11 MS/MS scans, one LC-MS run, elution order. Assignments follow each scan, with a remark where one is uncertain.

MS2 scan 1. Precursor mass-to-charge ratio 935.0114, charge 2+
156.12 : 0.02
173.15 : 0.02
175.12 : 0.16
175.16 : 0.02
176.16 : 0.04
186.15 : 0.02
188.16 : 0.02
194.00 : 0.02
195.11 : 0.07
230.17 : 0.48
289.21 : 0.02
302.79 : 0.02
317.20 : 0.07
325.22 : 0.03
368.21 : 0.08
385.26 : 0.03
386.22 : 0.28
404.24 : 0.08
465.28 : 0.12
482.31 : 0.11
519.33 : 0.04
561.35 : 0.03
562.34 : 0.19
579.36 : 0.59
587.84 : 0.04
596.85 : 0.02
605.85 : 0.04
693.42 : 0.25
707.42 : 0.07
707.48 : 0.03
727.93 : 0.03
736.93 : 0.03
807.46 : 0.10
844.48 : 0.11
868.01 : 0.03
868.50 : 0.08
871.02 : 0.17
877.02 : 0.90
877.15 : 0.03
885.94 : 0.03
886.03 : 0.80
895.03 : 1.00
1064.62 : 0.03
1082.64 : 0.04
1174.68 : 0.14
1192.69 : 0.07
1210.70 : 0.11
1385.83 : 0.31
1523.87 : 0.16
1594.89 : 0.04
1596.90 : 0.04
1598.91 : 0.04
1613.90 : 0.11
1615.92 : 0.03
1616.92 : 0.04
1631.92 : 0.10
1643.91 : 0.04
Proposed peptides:
1) [TMT6plex]-SS[Phospho]PSK[TMT6plex]HQPPPIR, probability 98%
Cleavages seen: 8 of 11
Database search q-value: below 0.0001
Observed mass: 1868.008 Da
Peaks accounted for: {"y(1)": 175.12, "PP internal": 195.11, "intact tag": 230.17, "a(1)": 289.21, "b(1)": 317.20, "y(3)": 385.26, "b(2)-H3PO4": 386.22, "y(4)-NH3": 465.28, "y(4)": 482.31, "y(5)-NH3": 562.34, "y(5)": 579.36, "b(7)-H3PO4++": 596.85, "y(10)++": 693.42, "y(6)": 707.42, "y(11)-H3PO4++": 727.93, "PSK[TMT6plex]HQ internal": 807.46, "y(7)": 844.48, "precursor-H3PO4++": 886.03, "b(6)-H3PO4": 1064.62, "b(7)-H3PO4": 1192.69, "y(10)": 1385.83}

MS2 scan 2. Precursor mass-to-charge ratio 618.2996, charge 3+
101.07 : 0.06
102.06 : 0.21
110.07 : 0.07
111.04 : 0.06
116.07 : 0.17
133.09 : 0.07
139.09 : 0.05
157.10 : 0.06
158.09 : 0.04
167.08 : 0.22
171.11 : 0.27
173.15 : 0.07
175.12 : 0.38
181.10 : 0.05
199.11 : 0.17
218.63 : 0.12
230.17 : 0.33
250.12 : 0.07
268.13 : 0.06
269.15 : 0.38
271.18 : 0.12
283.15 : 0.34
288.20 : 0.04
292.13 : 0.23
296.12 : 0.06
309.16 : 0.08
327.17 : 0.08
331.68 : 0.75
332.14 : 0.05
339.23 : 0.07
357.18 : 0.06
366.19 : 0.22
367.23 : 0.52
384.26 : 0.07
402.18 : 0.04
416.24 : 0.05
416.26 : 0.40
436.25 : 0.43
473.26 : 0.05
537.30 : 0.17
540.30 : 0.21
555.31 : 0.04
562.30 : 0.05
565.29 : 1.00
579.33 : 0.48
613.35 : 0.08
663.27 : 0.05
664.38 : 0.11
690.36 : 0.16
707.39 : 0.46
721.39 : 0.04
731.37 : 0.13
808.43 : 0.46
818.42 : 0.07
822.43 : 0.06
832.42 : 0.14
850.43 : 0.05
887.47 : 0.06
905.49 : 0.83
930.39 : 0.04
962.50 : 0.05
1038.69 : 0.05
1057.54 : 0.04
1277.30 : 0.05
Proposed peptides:
1) [TMT6plex]-HS[Phospho]EPSTPTQYGALR, probability 99%
Cleavages seen: 9 of 13
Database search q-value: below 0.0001
Observed mass: 1851.877 Da
Peaks accounted for: {"Imm-Q": 101.07, "Imm-E": 102.06, "Imm-H": 110.07, "y(1)-NH3": 158.09, "TP-CO internal": 171.11, "y(1)": 175.12, "TP-H2O internal": 181.10, "TP internal": 199.11, "b(2)-H3PO4++": 218.63, "intact tag": 230.17, "y(2)-NH3": 271.18, "b(3)-H3PO4++": 283.15, "y(2)": 288.20, "QY internal": 292.13, "PTQ-H2O internal": 309.16, "PTQ internal": 327.17, "b(4)-H3PO4++": 331.68, "b(3)++": 332.14, "a(1)": 339.23, "b(1)": 367.23, "y(4)": 416.26, "b(2)-H3PO4": 436.25, "y(5)-NH3": 562.30, "b(3)-H3PO4": 565.29, "y(5)": 579.33, "b(3)": 663.27, "y(6)-NH3": 690.36, "y(6)": 707.39, "y(7)": 808.43, "b(6)-H3PO4": 850.43, "y(8)-H2O": 887.47, "y(8)": 905.49, "b(6)-H2O": 930.39}

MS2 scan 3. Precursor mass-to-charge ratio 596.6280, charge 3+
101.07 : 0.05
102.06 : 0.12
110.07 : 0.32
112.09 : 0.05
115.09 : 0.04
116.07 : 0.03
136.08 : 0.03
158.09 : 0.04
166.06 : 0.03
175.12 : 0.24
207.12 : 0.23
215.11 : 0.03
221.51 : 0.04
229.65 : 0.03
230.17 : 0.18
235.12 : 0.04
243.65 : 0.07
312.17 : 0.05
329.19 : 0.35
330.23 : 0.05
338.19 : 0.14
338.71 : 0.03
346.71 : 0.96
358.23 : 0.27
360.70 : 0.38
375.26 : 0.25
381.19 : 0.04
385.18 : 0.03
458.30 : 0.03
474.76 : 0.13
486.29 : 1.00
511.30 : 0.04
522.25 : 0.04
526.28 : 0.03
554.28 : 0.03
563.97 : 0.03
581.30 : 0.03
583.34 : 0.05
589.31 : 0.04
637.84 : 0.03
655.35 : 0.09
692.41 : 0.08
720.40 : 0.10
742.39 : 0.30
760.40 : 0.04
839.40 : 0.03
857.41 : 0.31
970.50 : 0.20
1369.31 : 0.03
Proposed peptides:
1) [TMT6plex]-QQPHLDSGS[Phospho]LSPGR, probability 50%
2) [TMT6plex]-QQPHLDSGSLS[Phospho]PGR, probability 40%
3) [TMT6plex]-QQPHLDS[Phospho]GSLSPGR, probability 5%
Observed mass: 1786.862 Da
Peaks accounted for for the first candidate: {"Imm-Q": 101.07, "Imm-H": 110.07, "Imm-R-NH3": 112.09, "y(1)-NH3": 158.09, "y(1)": 175.12, "PH-CO internal": 207.12, "y(2)-NH3": 215.11, "intact tag": 230.17, "PH internal": 235.12, "y(3)-NH3": 312.17, "y(3)": 329.19, "a(1)": 330.23, "b(1)": 358.23, "b(4)++": 360.70, "a(2)": 458.30, "b(6)++": 474.76, "b(2)": 486.29, "y(5)-H2O": 511.30, "y(11)-H3PO4++": 554.28, "precursor-H3PO4+++": 563.97, "b(9)-H3PO4++": 581.30, "b(3)": 583.34, "b(10)-H3PO4++": 637.84, "y(7)-H3PO4": 655.35, "a(4)": 692.41, "b(4)": 720.40, "y(8)-H3PO4": 742.39, "y(9)-H3PO4": 857.41, "y(10)-H3PO4": 970.50}

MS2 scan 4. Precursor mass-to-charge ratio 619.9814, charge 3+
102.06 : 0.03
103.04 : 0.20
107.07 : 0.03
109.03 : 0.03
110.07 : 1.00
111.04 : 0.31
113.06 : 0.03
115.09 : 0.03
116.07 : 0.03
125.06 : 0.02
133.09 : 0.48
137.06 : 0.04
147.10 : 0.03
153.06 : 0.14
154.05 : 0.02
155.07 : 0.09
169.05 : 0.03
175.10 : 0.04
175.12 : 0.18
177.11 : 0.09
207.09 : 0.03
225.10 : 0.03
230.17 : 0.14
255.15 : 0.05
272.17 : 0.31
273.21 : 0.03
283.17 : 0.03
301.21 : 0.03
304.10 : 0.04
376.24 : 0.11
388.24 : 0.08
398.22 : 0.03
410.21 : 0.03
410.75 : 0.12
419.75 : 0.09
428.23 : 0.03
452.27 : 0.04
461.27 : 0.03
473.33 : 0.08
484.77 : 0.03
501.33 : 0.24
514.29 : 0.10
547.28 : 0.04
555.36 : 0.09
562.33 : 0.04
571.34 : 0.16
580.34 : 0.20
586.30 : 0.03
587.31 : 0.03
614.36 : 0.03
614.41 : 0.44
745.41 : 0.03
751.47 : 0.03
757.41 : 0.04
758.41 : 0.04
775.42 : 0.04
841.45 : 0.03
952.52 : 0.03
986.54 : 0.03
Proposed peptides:
1) [TMT6plex]-ASLLHSM[Oxidation]PLHSS[Phospho]PR, probability 80%
2) [TMT6plex]-ASLLHSM[Oxidation]PLHS[Phospho]SPR, probability 15%
Observed mass: 1856.922 Da
Peaks accounted for for the first candidate: {"Imm-H": 110.07, "y(1)": 175.12, "HS-H2O internal": 207.09, "HS internal": 225.10, "intact tag": 230.17, "y(2)-NH3": 255.15, "y(2)": 272.17, "a(1)": 273.21, "b(1)": 301.21, "b(5)++": 376.24, "b(2)": 388.24, "b(6)-H2O++": 410.75, "b(6)++": 419.75, "y(4)-H3PO4": 428.23, "a(3)": 473.33, "b(3)": 501.33, "b(4)": 614.41, "b(5)": 751.47, "y(7)-H3PO4": 775.42}

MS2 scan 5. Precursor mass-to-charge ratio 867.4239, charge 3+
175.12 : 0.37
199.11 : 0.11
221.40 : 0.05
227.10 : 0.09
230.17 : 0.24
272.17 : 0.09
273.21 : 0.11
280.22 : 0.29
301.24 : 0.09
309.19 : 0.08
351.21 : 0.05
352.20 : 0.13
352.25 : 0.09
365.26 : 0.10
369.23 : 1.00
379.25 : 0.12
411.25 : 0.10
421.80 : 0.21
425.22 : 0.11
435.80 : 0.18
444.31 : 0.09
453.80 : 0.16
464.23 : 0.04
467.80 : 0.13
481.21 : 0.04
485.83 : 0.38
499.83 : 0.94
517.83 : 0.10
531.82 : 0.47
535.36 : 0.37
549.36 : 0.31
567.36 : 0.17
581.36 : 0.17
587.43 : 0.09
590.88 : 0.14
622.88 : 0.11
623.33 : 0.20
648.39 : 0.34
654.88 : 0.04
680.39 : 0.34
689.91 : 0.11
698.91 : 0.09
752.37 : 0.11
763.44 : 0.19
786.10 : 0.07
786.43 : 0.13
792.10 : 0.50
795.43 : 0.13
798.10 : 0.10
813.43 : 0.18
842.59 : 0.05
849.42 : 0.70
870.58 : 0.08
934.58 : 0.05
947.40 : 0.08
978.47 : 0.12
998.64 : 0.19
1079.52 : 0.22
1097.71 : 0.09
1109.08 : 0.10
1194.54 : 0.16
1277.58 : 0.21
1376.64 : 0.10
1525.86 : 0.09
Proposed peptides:
1) [TMT6plex]-K[TMT6plex]M[Oxidation]SLQVM[Oxidation]DTEPEGQS[Phospho]PPR, probability 99%
Cleavages seen: 10 of 17
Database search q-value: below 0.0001
Observed mass: 2599.250 Da
Peaks accounted for: {"y(1)": 175.12, "intact tag": 230.17, "y(2)": 272.17, "y(3)-H2O": 351.21, "y(3)-NH3": 352.20, "y(3)": 369.23, "b(3)++": 411.25, "y(8)-H3PO4++": 425.22, "b(4)++": 467.80, "b(5)++": 531.82, "b(6)++": 581.36, "b(1)": 587.43, "y(6)-H3PO4": 623.33, "b(7)++": 654.88, "y(7)-H3PO4": 752.37, "y(8)-H3PO4": 849.42, "b(4)-CH4SO": 870.58, "b(4)": 934.58, "y(8)": 947.40, "y(9)-H3PO4": 978.47, "b(5)-CH4SO": 998.64, "y(10)-H3PO4": 1079.52, "b(6)-CH4SO": 1097.71, "y(11)-H3PO4": 1194.54}

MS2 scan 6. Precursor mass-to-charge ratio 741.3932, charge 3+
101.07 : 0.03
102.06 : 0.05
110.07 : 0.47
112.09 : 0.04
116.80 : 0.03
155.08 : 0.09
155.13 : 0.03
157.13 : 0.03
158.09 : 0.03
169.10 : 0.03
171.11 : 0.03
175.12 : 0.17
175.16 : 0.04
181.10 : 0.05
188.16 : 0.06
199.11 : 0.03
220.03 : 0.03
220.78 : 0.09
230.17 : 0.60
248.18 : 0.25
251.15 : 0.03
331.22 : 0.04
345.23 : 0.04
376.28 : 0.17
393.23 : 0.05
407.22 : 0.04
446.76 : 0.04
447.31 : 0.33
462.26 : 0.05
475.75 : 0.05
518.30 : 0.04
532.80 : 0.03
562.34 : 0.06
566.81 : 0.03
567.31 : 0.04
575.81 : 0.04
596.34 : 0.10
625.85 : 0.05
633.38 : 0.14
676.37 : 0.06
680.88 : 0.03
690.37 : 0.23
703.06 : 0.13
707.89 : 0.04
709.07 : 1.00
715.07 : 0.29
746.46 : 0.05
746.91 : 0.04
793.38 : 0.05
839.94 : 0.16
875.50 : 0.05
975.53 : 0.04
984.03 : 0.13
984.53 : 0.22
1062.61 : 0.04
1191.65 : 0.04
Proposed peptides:
1) [TMT6plex]-TES[Phospho]RQHLSVELADAK[TMT6plex], probability 90%
2) [TMT6plex]-T[Phospho]ESRQHLSVELADAK[TMT6plex], probability 10%
Cleavages seen: 7 of 14
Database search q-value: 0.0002
Observed mass: 2221.158 Da
Peaks accounted for for the first candidate: {"Imm-Q": 101.07, "Imm-E": 102.06, "Imm-H": 110.07, "Imm-R-NH3": 112.09, "intact tag": 230.17, "b(1)": 331.22, "y(1)": 376.28, "b(5)-H3PO4++": 407.22, "y(2)": 447.31, "b(6)-H3PO4++": 475.75, "y(3)": 562.34, "b(8)-H3PO4++": 575.81, "y(4)": 633.38, "y(5)": 746.46, "y(6)": 875.50}

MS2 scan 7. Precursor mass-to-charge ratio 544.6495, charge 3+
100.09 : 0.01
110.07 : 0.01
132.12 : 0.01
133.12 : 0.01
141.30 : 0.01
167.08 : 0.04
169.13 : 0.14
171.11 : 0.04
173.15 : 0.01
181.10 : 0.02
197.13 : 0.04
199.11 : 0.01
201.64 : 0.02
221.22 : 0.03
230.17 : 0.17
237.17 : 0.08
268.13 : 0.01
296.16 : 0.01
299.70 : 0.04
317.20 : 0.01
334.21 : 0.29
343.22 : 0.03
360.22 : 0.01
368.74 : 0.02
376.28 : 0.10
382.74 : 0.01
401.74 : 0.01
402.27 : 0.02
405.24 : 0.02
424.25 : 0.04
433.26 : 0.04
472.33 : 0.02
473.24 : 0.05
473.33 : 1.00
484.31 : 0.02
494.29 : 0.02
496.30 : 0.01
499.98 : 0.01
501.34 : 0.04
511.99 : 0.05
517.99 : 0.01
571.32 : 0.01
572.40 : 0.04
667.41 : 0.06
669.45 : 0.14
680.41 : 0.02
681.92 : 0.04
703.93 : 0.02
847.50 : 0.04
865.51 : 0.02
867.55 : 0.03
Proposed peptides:
1) [TMT6plex]-GS[Phospho]PGK[TMT6plex]HGPK[TMT6plex], probability 85%
Cleavages seen: 3 of 8
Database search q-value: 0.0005
Observed mass: 1630.927 Da
Peaks accounted for: {"Imm-H": 110.07, "intact tag": 230.17, "y(2)++": 237.17, "y(4)++": 334.21, "y(1)": 376.28, "y(2)": 473.33, "precursor-H3PO4+++": 511.99, "y(4)": 667.41, "b(5)-H3PO4": 867.55}

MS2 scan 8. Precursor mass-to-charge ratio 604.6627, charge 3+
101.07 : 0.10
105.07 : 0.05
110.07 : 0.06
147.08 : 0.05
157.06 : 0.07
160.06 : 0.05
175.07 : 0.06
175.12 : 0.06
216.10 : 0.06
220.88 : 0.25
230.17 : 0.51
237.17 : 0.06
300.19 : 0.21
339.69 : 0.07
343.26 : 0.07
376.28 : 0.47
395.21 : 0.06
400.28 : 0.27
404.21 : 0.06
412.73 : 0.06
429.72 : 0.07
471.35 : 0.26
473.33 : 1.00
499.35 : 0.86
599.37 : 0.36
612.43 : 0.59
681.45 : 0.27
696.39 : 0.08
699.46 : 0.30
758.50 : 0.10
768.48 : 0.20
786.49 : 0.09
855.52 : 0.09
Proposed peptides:
1) [TMT6plex]-LGVLSSSQNGS[Phospho]PK[TMT6plex], probability 99%
Cleavages seen: 8 of 12
Observed mass: 1810.966 Da
Peaks accounted for: {"Imm-Q": 101.07, "SS-CO internal": 147.08, "SS-H2O internal": 157.06, "SS internal": 175.07, "SQ internal": 216.10, "intact tag": 230.17, "y(2)++": 237.17, "y(4)-H3PO4++": 300.19, "b(1)": 343.26, "y(1)": 376.28, "b(2)": 400.28, "a(3)": 471.35, "y(2)": 473.33, "b(3)": 499.35, "y(4)-H3PO4": 599.37, "b(4)": 612.43, "b(5)-H2O": 681.45, "b(5)": 699.46, "a(6)": 758.50, "b(6)-H2O": 768.48, "b(6)": 786.49, "b(7)-H2O": 855.52}

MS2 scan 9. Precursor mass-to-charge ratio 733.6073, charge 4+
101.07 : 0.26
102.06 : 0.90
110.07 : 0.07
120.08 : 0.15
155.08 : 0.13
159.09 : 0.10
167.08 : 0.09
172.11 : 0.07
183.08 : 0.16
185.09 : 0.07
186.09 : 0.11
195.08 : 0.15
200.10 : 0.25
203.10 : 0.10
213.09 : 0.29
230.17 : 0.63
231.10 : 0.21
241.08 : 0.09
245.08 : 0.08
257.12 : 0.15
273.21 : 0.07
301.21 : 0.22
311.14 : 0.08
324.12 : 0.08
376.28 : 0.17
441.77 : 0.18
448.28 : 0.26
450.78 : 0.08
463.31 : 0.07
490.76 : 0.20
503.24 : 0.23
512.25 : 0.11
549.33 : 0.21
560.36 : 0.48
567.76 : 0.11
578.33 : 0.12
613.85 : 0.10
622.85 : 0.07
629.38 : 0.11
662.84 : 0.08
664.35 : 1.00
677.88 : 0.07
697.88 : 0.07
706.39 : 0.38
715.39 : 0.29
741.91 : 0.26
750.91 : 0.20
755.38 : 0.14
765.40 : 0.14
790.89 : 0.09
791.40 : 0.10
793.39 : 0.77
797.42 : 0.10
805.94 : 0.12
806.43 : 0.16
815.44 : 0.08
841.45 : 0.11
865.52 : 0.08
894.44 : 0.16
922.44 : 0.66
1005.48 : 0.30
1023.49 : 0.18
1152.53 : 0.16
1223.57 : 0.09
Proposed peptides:
1) [TMT6plex]-AFTDEETEAQAGQASWPRS[Phospho]PSK[TMT6plex], probability 98%
Cleavages seen: 16 of 21
Observed mass: 2930.400 Da
Peaks accounted for: {"Imm-Q": 101.07, "Imm-E": 102.06, "Imm-F": 120.08, "Imm-W": 159.09, "PS-H2O internal": 167.08, "AQ-CO internal": 172.11, "PS internal": 185.09, "GQ internal": 186.09, "AQ internal": 200.10, "ET-CO internal": 203.10, "ET-H2O internal": 213.09, "intact tag": 230.17, "ET internal": 231.10, "DE internal": 245.08, "QAG internal": 257.12, "a(1)": 273.21, "b(1)": 301.21, "y(1)": 376.28, "y(6)-H3PO4++": 441.77, "b(2)": 448.28, "y(2)": 463.31, "y(6)++": 490.76, "b(3)": 549.33, "y(3)": 560.36, "y(8)-H3PO4++": 578.33, "y(9)-H3PO4++": 613.85, "y(4)-H3PO4": 629.38, "y(9)++": 662.84, "b(4)": 664.35, "y(10)-H3PO4++": 677.88, "y(11)-H3PO4++": 706.39, "y(12)-H3PO4++": 741.91, "y(11)++": 755.38, "a(5)": 765.40, "y(12)++": 790.89, "y(12)++ iso1": 791.40, "b(5)": 793.39, "y(13)-H3PO4++": 805.94, "y(13)-H3PO4++ iso1": 806.43, "y(14)-H3PO4++": 841.45, "a(6)": 894.44, "b(6)": 922.44, "b(7)": 1023.49, "b(8)": 1152.53, "b(9)": 1223.57}

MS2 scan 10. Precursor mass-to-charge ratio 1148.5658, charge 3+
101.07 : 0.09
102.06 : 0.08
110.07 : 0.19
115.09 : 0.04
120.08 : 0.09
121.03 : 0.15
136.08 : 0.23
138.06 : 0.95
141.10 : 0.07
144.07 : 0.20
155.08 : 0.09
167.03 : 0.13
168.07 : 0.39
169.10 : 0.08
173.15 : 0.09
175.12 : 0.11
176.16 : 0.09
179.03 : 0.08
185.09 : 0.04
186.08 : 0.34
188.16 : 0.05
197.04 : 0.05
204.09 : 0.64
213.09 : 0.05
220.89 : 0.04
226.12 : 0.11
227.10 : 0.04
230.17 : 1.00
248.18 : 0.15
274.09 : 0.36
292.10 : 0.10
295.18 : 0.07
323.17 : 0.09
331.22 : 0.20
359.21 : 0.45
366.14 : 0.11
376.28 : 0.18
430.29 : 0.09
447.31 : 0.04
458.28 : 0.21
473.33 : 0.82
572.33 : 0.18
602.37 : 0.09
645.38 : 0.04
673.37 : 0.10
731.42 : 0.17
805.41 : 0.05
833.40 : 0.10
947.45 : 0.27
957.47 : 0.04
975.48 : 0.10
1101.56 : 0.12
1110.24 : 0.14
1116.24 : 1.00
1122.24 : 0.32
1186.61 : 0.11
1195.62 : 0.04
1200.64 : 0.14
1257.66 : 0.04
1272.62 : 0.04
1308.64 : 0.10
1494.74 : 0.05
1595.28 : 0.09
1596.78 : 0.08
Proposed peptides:
1) [TMT6plex]-EVNTC[Carbamidomethyl]NPS[Phospho]TITGTLSRLSLDEDEEPK[TMT6plex], probability 25%
2) [TMT6plex]-EVNTC[Carbamidomethyl]NPSTITGTLSRLS[Phospho]LDEDEEPK[TMT6plex], probability 25%
3) [TMT6plex]-EVNTC[Carbamidomethyl]NPST[Phospho]ITGTLSRLSLDEDEEPK[TMT6plex], probability 15%
4) [TMT6plex]-EVNTC[Carbamidomethyl]NPSTITGTLS[Phospho]RLSLDEDEEPK[TMT6plex], probability 10%
Observed mass: 3442.676 Da
Peaks accounted for for the first candidate: {"Imm-E": 102.06, "intact tag": 230.17, "a(1)": 331.22, "b(1)": 359.21, "y(1)": 376.28, "a(2)": 430.29, "b(2)": 458.28, "y(2)": 473.33, "b(3)": 572.33, "y(3)": 602.37, "a(4)": 645.38, "b(4)": 673.37, "y(4)": 731.42, "a(5)": 805.41, "b(5)": 833.40, "b(6)": 947.45, "y(6)-H2O": 957.47, "y(6)": 975.48, "y(9)-H2O": 1272.62}

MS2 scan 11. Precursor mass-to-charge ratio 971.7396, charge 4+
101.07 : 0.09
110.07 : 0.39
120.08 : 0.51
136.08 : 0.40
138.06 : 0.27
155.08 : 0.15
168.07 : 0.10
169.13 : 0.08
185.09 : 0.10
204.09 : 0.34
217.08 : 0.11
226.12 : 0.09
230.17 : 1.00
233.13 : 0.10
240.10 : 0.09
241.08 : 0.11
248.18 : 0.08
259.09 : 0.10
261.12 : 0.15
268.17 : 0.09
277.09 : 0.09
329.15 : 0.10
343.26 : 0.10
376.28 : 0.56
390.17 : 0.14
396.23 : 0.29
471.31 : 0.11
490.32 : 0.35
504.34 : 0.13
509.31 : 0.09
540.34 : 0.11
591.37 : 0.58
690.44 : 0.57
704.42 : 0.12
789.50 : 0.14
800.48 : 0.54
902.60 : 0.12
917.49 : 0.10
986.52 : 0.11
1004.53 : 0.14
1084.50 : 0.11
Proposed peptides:
1) [TMT6plex]-LQS[Phospho]TEFSPSGSEAGSPGLQIYPYEM[Oxidation]LVVTNK[TMT6plex], probability 70%
2) [TMT6plex]-LQST[Phospho]EFSPSGSEAGSPGLQIYPYEM[Oxidation]LVVTNK[TMT6plex], probability 20%
Observed mass: 3882.929 Da
Peaks accounted for for the first candidate: {"Imm-Q": 101.07, "Imm-F": 120.08, "Imm-Y": 136.08, "PG internal": 155.08, "SP internal": 185.09, "SE internal": 217.08, "intact tag": 230.17, "YP-CO internal": 233.13, "YP internal": 261.12, "PGL internal": 268.17, "EM[Oxidation] internal": 277.09, "SPSG internal": 329.15, "b(1)": 343.26, "y(1)": 376.28, "PYE internal": 390.17, "PGLQ internal": 396.23, "b(2)": 471.31, "y(2)": 490.32, "PGLQI internal": 509.31, "b(3)-H3PO4": 540.34, "y(3)": 591.37, "y(4)": 690.44, "y(5)": 789.50, "b(6)-H3PO4": 917.49, "b(7)-H3PO4": 1004.53, "b(7)-H2O": 1084.50}

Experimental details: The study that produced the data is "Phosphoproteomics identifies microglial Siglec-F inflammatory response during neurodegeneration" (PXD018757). Sample species: Mus musculus. Conditions of this sample: method: TMT labelled, phosphopeptide enrichment, LC-MS/MS. Digestion of the proteins employed trypsin. The peptide ions were fragmented by HCD.